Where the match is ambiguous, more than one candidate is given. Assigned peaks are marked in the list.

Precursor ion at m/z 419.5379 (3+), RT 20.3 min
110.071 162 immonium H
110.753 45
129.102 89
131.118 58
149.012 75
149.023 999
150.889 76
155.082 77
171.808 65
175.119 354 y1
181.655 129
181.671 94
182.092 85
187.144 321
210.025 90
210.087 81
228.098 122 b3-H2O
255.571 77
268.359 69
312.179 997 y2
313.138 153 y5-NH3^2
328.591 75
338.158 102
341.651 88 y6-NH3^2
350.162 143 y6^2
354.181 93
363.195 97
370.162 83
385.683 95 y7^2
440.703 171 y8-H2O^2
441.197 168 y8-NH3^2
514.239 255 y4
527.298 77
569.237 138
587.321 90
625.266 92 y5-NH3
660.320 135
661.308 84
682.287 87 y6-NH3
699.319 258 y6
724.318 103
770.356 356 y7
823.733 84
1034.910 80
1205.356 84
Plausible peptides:
1) GSTLQAGQSDHR: 0.90
PTMs: none | Error: +1.1 ppm | Explained intensity: 48% | Bonds covered: 5 of 11 | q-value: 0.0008 | Protein's organism: Mycobacterium tuberculosis | Measured neutral mass: 1255.592 Da | Residues whose order the peaks leave open: G1-Q5, G7-Q8, S9-D10

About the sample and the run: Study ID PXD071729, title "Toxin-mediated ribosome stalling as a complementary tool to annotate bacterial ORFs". The sample was taken from Mycobacterium tuberculosis H37Rv. Cleaved with trypsin. Mass spectrometer: Orbitrap Eclipse.